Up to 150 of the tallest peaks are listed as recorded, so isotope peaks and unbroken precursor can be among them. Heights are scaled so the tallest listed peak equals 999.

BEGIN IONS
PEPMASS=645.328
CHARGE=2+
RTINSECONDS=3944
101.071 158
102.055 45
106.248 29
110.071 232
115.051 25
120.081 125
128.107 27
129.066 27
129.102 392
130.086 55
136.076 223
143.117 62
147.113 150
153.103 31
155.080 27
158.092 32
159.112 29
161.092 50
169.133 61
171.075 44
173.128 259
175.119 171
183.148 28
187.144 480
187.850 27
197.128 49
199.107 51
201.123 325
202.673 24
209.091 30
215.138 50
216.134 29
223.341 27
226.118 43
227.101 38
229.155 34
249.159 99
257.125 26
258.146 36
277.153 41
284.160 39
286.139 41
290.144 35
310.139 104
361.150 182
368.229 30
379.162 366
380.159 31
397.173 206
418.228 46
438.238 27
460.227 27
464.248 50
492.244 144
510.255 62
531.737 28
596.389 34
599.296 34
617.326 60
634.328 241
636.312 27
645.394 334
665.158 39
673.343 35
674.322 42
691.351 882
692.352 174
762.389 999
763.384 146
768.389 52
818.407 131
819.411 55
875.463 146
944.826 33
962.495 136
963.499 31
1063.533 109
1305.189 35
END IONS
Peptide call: EPTSLAGPSQFR, 99%
Molecular formula: C56H88N16O19; Backbone bonds with an ion: 7 of 11; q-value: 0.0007; Source protein: Smoothelin (Smtn, Q921U8); Location: 313-324; Taxon: Mus musculus; Observed mass: 1288.641 Da
Annotation:
* 101.071 = imm(Q)
* 102.055 = a1
* 120.081 = imm(F)
* 129.066 = internal-AG
* 155.080 = internal-GP
* 158.092 = y1-NH3
* 173.128 = internal-SL-CO
* 175.119 = y1
* 199.107 = a2
* 201.123 = internal-SL
* 209.091 = b2-H2O
* 226.118 = internal-AGP
* 227.101 = b2
* 286.139 = internal-PTS
* 310.139 = b3-H2O
* 397.173 = b4-H2O
* 438.238 = y8^2
* 510.255 = b5-H2O
* 599.296 = b6
* 634.328 = y5
* 636.312 = prec-H2O^2
* 673.343 = y6-H2O
* 674.322 = y6-NH3
* 691.351 = y6
* 692.352 = y6 13C
* 762.389 = y7
* 875.463 = y8
* 962.495 = y9
* 963.499 = y9 13C
* 1063.533 = y10

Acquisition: The biological source of the sample is Mus musculus. The sample: strain: Pkd1 flox/flox; Pax8rtTA; TetOCre; material: primary kidney cell culture; extract: anti-Anks3 immunoprecipitate, 75 kDa gel band. Cleaved with trypsin. Acquisition instrument: Q Exactive Plus.